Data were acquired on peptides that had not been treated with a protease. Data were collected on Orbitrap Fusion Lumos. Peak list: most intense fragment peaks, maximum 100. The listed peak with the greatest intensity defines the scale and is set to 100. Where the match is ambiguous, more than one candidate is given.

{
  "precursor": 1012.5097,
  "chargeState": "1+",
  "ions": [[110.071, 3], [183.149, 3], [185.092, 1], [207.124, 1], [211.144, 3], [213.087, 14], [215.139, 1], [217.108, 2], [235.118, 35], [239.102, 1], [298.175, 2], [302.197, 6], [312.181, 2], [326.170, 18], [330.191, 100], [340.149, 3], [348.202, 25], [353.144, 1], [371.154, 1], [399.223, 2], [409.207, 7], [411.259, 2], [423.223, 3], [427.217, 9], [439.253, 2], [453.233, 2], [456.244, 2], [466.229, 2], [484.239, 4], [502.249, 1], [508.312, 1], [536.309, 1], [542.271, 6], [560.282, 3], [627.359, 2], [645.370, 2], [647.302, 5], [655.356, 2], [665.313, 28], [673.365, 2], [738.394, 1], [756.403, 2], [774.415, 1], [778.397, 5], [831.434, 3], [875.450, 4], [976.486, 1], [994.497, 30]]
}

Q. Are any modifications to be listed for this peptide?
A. Nope.

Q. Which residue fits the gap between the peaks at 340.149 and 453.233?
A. The gap comes to 113.084. The residue that fits is leucine or isoleucine (L/I), residue mass 113.084.

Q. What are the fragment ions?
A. y2 at 239.102; y3 at 340.149; y4 at 453.233; y6 at 665.313; y7 at 778.397; y8 at 875.450; b2 at 235.118; b3 at 348.202; b5 at 560.282; b6 at 673.365; b7 at 774.415; b8 at 831.434; y6-H2O at 647.302; b5-H2O at 542.271; b6-H2O at 655.356; b7-H2O at 756.403; a2 at 207.124; a6 at 645.370; parent-H2O at 994.497; int PI-CO at 183.149; int PD-CO at 185.092; int PI at 211.144; int PD at 213.087; int LT at 215.139; int IPD at 326.170; int PIPD at 423.223; int PDLT at 427.217; int IPDL at 439.253; int PDLTG at 484.239; int PIPDL at 536.309; imm. H at 110.071

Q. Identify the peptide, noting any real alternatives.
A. HPIPDLTGY (prob. 0.99)

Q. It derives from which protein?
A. V-type proton ATPase subunit B, brain isoform (ATP6V1B2, P21281, Homo sapiens), residues 363 to 371.

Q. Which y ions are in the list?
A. y2, y3, y4, y6, y7 and y8.